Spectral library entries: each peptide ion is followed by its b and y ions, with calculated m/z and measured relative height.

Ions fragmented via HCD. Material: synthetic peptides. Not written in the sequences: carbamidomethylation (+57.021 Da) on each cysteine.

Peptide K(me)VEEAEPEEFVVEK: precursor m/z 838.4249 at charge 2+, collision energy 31
147.1128 33 (y1)
242.1863 11 (b2)
276.1554 53 (y2)
371.2289 14 (b3)
375.2238 64 (y3)
399.2056 1 (b7 2+)
463.7269 4 (b8 2+)
474.2922 17 (y4)
500.2715 16 (b4)
528.2482 43 (b9 2+)
571.3086 18 (b5)
601.7824 38 (b10 2+)
621.3607 17 (y5)
651.3167 19 (b11 2+)
700.3512 100 (b6)
700.8508 5 (b12 2+)
750.4033 7 (y6)
797.4039 3 (b7)
926.4465 26 (b8)
976.4986 40 (y8)
1055.4891 95 (b9)
1105.5411 10 (y9)
1176.5782 15 (y10)
1202.5576 84 (b10)
1301.6260 73 (b11)
1305.6208 9 (y11)
1400.6943 37 (b12)
1434.6635 19 (y12)
1529.7369 17 (b13)
1533.7319 6 (y13)

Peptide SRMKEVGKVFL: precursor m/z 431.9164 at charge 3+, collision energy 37
132.1019 63 (y1)
244.1404 89 (b2)
279.1703 37 (y2)
316.6629 60 (b5 2+)
366.1971 11 (b6 2+)
375.1809 48 (b3)
458.7553 57 (b8 2+)
503.2759 100 (b4)
508.2895 37 (b9 2+)
563.3552 30 (y5)
581.8237 5 (b10 2+)
632.3185 68 (b5)
662.4236 4 (y6)
731.3868 25 (b6)
788.4083 40 (b7)
916.5033 22 (b8)

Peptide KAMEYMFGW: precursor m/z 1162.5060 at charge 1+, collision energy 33
200.1394 15 (b2)
205.0972 33 (y1)
262.1186 27 (y2)
331.1798 49 (b3)
409.1870 28 (y3)
460.2224 57 (b4)
540.2275 6 (y4)
623.2858 100 (b5)
703.2908 6 (y5)
754.3262 84 (b6)
901.3947 56 (b7)
958.4161 26 (b8)

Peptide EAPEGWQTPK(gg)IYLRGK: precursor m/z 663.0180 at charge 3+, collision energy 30
147.1128 5 (y1)
201.0870 11 (b2)
204.1343 5 (y2)
318.6950 2 (y5 2+)
360.2354 9 (y3)
375.2371 3 (y6 2+)
473.3195 11 (y4)
496.3060 3 (y7 2+)
544.8324 100 (y8 2+)
595.3562 33 (y9 2+)
636.3828 41 (y5)
659.3855 17 (y10 2+)
749.4669 30 (y6)
752.4252 19 (y11 2+)
780.9359 77 (y12 2+)
845.4572 45 (y13 2+)
893.9836 70 (y14 2+)
991.6047 6 (y7)
1088.6575 47 (y8)
1189.7052 17 (y9)
1317.7638 3 (y10)

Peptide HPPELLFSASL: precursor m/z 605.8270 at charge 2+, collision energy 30
110.0706 9 (imm H)
132.1019 27 (y1)
219.1339 100 (y2)
290.1711 7 (y3)
344.1949 9 (b6 2+)
417.7291 8 (b7 2+)
461.2451 15 (b8 2+)
540.2797 7 (b10 2+)
574.2984 17 (b5)
687.3824 70 (b6)
834.4509 47 (b7)
921.4828 27 (b8)
992.5200 46 (b9)
1079.5520 12 (b10)

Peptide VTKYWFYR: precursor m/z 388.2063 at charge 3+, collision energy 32
175.1190 44 (y1)
201.1234 2 (b2)
338.1823 19 (y2)
481.7478 4 (y6 2+)
485.2507 31 (y3)
671.3300 55 (y4)
834.3933 100 (y5)
962.4883 2 (y6)

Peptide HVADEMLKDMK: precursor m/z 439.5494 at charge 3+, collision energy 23
147.1128 6 (y1)
237.1346 9 (b2)
278.1533 47 (y2)
317.6833 2 (y5 2+)
383.2035 2 (y6 2+)
393.1802 2 (y3)
423.1987 7 (b4)
447.7248 7 (y7 2+)
520.2475 100 (b9 2+)
540.7568 10 (y9 2+)
552.2413 8 (b5)
585.7678 3 (b10 2+)
590.2910 6 (y10 2+)
634.3593 4 (y5)
683.2817 6 (b6)
796.3658 5 (b7)

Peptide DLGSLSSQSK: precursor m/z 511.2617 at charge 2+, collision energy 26
229.1183 32 (b2)
234.1448 2 (y2)
286.1397 9 (b3)
325.1794 1 (y6 2+)
362.2034 1 (y3)
373.1718 8 (b4)
397.2061 2 (y8 2+)
449.2354 7 (y4)
453.7482 2 (y9 2+)
486.2558 2 (b5)
536.2675 28 (y5)
649.3515 20 (y6)
736.3835 15 (y7)
793.4050 100 (y8)

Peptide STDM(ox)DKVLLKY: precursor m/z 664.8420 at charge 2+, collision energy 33
182.0812 19 (y1)
189.0870 23 (b2)
304.1139 16 (b3)
310.1761 100 (y2)
423.2602 16 (y3)
451.1493 10 (b4)
513.2886 9 (y8 2+)
536.3442 10 (y4)
566.1763 18 (b5)
570.8021 11 (y9 2+)
574.3050 4 (b10 2+)
621.3259 9 (y10 2+)
635.4127 7 (y5)
694.2712 20 (b6)
763.5076 8 (y6)
793.3397 51 (b7)
906.4237 60 (b8)
1019.5078 46 (b9)
1025.5699 3 (y8)
1140.5969 8 (y9)

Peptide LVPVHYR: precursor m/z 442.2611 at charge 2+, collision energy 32
175.1190 9 (y1)
213.1598 9 (b2)
287.6584 8 (y4 2+)
336.1848 69 (y5 2+)
338.1823 10 (y2)
385.7190 1 (y6 2+)
475.2412 64 (y3)
574.3096 26 (y4)
671.3624 100 (y5)

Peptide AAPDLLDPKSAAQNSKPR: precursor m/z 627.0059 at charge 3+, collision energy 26
143.0815 19 (b2)
468.2453 6 (b5)
592.3307 100 (y11 2+)
649.8442 31 (y12 2+)
706.3862 44 (y13 2+)
762.9283 31 (y14 2+)
820.4418 31 (y15 2+)
868.9681 94 (y16 2+)

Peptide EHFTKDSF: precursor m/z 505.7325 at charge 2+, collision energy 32
166.0863 100 (y1)
253.1183 26 (y2)
267.1088 81 (b2)
414.1772 46 (b3)
423.1931 20 (b7 2+)
441.2112 46 (y7 2+)
496.2402 40 (y4)
597.2878 42 (y5)
744.3563 69 (y6)
758.3468 5 (b6)
845.3788 20 (b7)